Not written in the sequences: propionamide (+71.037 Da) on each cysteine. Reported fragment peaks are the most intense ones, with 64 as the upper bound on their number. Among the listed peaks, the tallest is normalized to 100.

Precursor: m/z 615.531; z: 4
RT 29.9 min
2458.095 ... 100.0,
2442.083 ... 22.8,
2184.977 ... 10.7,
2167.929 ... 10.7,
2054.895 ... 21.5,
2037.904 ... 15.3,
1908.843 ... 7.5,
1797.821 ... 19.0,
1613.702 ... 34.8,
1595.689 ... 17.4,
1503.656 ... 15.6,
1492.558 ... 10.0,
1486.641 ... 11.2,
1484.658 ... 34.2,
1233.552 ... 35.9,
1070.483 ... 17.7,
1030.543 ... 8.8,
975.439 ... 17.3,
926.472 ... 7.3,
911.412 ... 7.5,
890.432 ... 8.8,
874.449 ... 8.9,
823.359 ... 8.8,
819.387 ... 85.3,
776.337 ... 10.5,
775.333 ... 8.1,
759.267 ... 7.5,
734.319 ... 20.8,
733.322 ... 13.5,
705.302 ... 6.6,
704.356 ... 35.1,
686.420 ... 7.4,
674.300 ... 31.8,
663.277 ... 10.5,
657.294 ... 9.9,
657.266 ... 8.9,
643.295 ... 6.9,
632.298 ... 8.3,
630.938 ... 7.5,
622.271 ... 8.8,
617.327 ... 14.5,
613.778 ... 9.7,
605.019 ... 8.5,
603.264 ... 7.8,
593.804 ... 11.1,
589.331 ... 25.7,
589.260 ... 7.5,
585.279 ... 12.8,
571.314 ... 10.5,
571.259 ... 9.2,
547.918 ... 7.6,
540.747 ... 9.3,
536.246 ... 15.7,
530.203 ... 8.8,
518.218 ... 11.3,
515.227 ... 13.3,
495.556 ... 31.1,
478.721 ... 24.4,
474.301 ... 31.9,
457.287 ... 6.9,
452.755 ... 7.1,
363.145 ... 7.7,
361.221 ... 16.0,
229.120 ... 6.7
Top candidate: CTKEEAIEHNYGGHDDDLSVR (prob. 99%)
Mods: only the fixed ones | Intensity explained: 56% | Backbone bonds with an ion: 13 of 20 | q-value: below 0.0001 | Species: Homo sapiens | Precursor neutral mass: 2458.095 Da | Order not fixed by the main ion series: C1-E5, S19-R21
Annotated peaks:
2458.095 ... 100.0 = n/a,
2442.083 ... 22.8 = n/a,
2184.977 ... 10.7 = n/a,
2167.929 ... 10.7 = b19-H2O,
2054.895 ... 21.5 = n/a,
2037.904 ... 15.3 = y18-H2O,
1908.843 ... 7.5 = y17-H2O,
1797.821 ... 19.0 = y16,
1613.702 ... 34.8 = y14,
1595.689 ... 17.4 = y14-H2O,
1503.656 ... 15.6 = b13,
1492.558 ... 10.0 = n/a,
1486.641 ... 11.2 = b13-NH3,
1484.658 ... 34.2 = y13,
1233.552 ... 35.9 = y11,
1070.483 ... 17.7 = y10,
1030.543 ... 8.8 = n/a,
975.439 ... 17.3 = b8,
926.472 ... 7.3 = n/a,
911.412 ... 7.5 = n/a,
890.432 ... 8.8 = n/a,
874.449 ... 8.9 = n/a,
823.359 ... 8.8 = n/a,
819.387 ... 85.3 = y7,
776.337 ... 10.5 = n/a,
775.333 ... 8.1 = n/a,
759.267 ... 7.5 = n/a,
734.319 ... 20.8 = y13-NH3 2+,
733.322 ... 13.5 = b6,
705.302 ... 6.6 = n/a,
704.356 ... 35.1 = y6,
686.420 ... 7.4 = n/a,
674.300 ... 31.8 = y12 2+,
663.277 ... 10.5 = n/a,
657.294 ... 9.9 = n/a,
657.266 ... 8.9 = n/a,
643.295 ... 6.9 = n/a,
632.298 ... 8.3 = n/a,
630.938 ... 7.5 = n/a,
622.271 ... 8.8 = n/a,
617.327 ... 14.5 = n/a,
613.778 ... 9.7 = b10 2+,
605.019 ... 8.5 = n/a,
603.264 ... 7.8 = n/a,
593.804 ... 11.1 = n/a,
589.331 ... 25.7 = y5,
589.260 ... 7.5 = n/a,
585.279 ... 12.8 = n/a,
571.314 ... 10.5 = y5-H2O,
571.259 ... 9.2 = n/a,
547.918 ... 7.6 = n/a,
540.747 ... 9.3 = n/a,
536.246 ... 15.7 = n/a,
530.203 ... 8.8 = n/a,
518.218 ... 11.3 = n/a,
515.227 ... 13.3 = b4-H2O,
495.556 ... 31.1 = y13 3+,
478.721 ... 24.4 = y8 2+,
474.301 ... 31.9 = y4,
457.287 ... 6.9 = n/a,
452.755 ... 7.1 = n/a,
363.145 ... 7.7 = n/a,
361.221 ... 16.0 = y3,
229.120 ... 6.7 = internal-DL

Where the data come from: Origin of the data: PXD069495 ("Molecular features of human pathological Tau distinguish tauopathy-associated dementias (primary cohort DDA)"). Species sampled: Homo sapiens. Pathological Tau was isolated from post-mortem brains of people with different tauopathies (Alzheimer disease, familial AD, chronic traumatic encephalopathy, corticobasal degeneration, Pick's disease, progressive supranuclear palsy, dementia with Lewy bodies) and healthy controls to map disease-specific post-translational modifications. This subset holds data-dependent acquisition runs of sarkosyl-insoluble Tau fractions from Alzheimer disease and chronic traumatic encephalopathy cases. The sample: material: cerebral cortex; clinical group: Alzheimer disease; extract: sarkosyl-insoluble fraction. Protease used: trypsin. Instrument used: timsTOF Pro.